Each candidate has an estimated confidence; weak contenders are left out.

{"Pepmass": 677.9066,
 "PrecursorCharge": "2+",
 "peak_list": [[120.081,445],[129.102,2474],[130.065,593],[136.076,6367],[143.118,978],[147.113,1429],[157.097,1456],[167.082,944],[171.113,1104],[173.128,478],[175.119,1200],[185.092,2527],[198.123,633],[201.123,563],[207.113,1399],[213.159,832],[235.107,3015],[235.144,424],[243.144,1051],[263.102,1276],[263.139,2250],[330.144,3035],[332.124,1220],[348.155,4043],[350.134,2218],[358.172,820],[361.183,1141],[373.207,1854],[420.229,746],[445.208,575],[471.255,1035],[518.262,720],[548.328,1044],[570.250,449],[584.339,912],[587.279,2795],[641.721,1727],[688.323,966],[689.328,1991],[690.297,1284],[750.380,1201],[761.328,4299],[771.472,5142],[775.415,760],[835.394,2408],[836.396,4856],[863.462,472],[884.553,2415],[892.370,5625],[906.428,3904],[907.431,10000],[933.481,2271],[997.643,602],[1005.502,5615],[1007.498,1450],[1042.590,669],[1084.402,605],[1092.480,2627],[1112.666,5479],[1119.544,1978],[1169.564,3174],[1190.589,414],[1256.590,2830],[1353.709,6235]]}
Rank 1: [Carbamidomethyl]-GKDLIGVQNLLK
Confidence: doubtful, 20%
Alternative assignments: GK[Carbamidomethyl]DLIGVQNLLK (doubtful, 20%)
These differ only in where the modification sits.
Observed mass: 1353.799 Da
Peak assignments (first sequence):
- 147.113: y1
- 771.472: y7
- 884.553: y8
- 997.643: y9
- 1112.666: y10
- 243.144: b2
- 358.172: b3
- 471.255: b4
- 584.339: b5
- 129.102: y1-H2O
- 548.328: y10-NH3(2+)

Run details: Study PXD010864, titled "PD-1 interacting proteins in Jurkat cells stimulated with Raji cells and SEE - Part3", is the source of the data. The specimen is from Homo sapiens. The sample: strain: Jurkat T cells with Raji B cells; material: cell lysate; extract: Strep-Tactin affinity purification of PD-1 complexes. Protease used: trypsin. MS instrument: Orbitrap Fusion Lumos. Where isotope peaks gave a fragment's charge, it was converted to its singly charged m/z.